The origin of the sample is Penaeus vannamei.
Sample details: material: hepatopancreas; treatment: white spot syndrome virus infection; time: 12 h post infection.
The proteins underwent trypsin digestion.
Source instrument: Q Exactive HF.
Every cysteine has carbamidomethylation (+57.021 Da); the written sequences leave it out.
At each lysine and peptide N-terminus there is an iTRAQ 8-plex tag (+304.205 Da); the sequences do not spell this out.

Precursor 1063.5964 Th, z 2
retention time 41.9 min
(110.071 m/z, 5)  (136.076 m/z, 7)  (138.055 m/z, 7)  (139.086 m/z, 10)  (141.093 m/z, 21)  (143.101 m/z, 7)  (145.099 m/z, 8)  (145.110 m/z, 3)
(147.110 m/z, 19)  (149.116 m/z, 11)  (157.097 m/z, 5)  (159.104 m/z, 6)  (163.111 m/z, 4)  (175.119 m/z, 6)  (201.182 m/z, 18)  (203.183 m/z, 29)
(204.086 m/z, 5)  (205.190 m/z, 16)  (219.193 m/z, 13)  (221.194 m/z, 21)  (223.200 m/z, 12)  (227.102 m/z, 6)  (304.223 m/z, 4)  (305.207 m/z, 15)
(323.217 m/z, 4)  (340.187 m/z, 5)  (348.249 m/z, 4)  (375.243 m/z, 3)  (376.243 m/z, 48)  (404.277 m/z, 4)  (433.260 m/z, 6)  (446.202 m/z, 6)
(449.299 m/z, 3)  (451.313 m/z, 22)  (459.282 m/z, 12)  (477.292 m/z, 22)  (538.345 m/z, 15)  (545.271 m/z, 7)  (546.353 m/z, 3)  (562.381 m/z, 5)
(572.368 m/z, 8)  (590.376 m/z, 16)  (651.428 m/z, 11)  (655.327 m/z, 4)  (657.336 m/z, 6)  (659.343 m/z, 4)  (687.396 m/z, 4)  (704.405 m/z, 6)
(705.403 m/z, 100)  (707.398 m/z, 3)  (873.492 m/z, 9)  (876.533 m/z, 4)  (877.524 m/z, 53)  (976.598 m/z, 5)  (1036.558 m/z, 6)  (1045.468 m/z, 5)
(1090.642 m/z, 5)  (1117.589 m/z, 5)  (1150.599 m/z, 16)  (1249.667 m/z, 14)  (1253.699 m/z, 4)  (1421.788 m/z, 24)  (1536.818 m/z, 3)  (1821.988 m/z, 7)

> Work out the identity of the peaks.
136.076 -> immonium Y, 227.102 -> int(PE), 340.187 -> int(PEL), 348.249 -> a1, 376.243 -> b1, 446.202 -> int(PAYN), 449.299 -> a2, 451.313 -> y1, 459.282 -> b2-H2O, 477.292 -> b2, 538.345 -> y2, 545.271 -> int(PAYNV), 562.381 -> a3, 572.368 -> b3-H2O, 590.376 -> b3, 651.428 -> y3, 687.396 -> b4-H2O, 705.403 -> b4, 873.492 -> b6, 877.524 -> y5, 976.598 -> y6, 1036.558 -> b7, 1090.642 -> y7, 1150.599 -> b8, 1249.667 -> b9, 1253.699 -> y8, 1421.788 -> y10, 1536.818 -> y11

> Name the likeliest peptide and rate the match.
ATIDPAYNVPELSK
Probability correct: 99%
Could also be: none close

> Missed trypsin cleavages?
The peptide contains none.

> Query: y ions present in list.
y1, y2, y3, y5, y6, y7, y8, y10 and y11.

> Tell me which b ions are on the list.
b1, b2, b3, b4, b6, b7, b8 and b9.